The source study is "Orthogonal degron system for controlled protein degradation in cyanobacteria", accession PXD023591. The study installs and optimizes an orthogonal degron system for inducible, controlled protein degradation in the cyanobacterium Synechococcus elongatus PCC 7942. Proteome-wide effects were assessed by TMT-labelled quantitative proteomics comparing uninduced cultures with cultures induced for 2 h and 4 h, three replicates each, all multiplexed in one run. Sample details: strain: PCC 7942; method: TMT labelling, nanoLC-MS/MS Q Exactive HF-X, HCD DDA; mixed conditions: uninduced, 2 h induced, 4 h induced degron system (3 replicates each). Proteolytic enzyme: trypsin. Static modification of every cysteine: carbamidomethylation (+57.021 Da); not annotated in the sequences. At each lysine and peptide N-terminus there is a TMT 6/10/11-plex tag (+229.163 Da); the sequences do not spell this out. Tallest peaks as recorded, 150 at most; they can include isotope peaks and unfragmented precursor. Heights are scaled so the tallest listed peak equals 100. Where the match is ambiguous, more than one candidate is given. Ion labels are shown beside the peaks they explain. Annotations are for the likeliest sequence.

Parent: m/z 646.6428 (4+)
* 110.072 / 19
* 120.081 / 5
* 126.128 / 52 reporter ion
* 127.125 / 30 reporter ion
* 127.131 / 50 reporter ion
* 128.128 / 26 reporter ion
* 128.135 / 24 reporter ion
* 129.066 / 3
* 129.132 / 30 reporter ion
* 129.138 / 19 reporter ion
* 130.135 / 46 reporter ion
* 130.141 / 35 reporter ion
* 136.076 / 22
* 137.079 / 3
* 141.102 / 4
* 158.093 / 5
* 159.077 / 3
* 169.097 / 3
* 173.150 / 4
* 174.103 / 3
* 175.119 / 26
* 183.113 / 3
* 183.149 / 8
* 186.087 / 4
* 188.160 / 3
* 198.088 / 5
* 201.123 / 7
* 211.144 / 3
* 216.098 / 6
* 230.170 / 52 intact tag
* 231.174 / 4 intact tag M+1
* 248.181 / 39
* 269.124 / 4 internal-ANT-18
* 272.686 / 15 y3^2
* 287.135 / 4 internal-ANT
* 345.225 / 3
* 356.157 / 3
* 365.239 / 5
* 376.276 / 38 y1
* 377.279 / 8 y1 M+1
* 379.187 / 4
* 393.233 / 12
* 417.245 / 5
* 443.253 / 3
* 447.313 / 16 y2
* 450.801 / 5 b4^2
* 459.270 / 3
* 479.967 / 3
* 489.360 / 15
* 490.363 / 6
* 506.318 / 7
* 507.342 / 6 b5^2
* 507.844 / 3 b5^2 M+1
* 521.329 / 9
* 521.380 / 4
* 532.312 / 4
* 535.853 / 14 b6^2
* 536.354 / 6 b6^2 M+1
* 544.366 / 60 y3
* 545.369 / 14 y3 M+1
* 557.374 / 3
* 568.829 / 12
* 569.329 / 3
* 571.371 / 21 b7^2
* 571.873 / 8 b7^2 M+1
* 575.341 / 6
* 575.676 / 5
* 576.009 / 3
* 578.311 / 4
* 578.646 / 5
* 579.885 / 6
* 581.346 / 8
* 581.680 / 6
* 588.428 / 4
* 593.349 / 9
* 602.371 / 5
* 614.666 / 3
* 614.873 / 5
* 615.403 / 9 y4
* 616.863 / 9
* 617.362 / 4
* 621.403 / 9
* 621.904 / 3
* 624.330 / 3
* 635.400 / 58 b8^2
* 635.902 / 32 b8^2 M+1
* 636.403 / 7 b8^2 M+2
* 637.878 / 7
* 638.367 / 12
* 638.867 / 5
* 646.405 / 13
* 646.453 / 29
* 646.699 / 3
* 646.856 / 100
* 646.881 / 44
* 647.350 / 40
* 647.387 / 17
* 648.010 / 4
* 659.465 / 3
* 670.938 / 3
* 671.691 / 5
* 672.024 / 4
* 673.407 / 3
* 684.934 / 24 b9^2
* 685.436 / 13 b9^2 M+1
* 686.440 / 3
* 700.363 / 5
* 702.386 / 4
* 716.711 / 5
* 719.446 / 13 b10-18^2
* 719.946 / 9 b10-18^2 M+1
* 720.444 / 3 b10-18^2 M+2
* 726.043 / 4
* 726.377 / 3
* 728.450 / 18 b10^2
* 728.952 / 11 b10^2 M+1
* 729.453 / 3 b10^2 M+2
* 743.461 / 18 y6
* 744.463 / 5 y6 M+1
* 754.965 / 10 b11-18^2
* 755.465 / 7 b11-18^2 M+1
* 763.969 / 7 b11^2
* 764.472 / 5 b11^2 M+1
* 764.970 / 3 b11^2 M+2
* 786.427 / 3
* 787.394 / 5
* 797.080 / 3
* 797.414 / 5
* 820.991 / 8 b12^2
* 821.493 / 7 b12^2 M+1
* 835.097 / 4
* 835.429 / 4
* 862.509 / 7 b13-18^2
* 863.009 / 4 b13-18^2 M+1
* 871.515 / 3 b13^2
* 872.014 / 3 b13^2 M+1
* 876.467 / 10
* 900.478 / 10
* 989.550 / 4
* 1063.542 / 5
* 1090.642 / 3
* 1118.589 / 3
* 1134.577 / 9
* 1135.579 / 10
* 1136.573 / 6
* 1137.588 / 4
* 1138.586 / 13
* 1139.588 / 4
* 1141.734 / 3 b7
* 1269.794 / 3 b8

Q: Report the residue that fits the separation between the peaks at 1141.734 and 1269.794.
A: They sit 128.060 apart, and that matches glutamine (Q) (residue mass 128.059).

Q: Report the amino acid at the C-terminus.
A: K, lysine.

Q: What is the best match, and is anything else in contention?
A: EKLALGAQVSANTVGAAPAK (99%)